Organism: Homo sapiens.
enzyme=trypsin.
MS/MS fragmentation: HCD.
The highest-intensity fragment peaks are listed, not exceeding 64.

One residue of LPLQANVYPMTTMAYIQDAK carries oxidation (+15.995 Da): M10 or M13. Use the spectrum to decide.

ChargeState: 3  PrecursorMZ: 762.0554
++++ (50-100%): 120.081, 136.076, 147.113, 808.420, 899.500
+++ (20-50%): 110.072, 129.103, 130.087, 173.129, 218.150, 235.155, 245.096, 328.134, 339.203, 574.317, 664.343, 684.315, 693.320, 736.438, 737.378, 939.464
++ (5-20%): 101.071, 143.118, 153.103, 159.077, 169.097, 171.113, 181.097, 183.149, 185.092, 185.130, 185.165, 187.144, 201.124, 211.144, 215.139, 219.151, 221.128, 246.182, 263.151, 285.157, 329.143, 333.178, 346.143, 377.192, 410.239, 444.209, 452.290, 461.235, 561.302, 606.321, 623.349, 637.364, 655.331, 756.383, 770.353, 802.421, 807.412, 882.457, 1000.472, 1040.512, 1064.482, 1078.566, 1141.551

Modification at M10 explains y8+ at 939.464, y9+ at 1040.512 and y10+ at 1141.551; modification at M13 does not. M10 is the site: LPLQANVYPM(ox)TTMAYIQDAK.

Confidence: 99%
Fragment assignments:
immonium Q: 101.071
y1-H2O+: 129.103
y1-NH3+: 130.087
immonium Y: 136.076
y1+: 147.113
a2+: 183.149
y2-NH3+: 201.124
b2+: 211.144
y2+: 218.150
int PM(ox): 245.096
int ANV: 285.157
int PM(ox)T-H2O: 328.134
y3+: 333.178
int PLQ: 339.203
int PM(ox)T: 346.143
int PLQA: 410.239
y4-NH3+: 444.209
b4+: 452.290
y4+: 461.235
y5+: 574.317
int PLQANV: 623.349
b6+: 637.364
y12-H2O++: 684.315
y12++: 693.320
b7+: 736.438
y6+: 737.378
precursor-NH3+++: 756.383
y7+: 808.420
b8+: 899.500
y8+: 939.464
y9+: 1040.512
y10+: 1141.551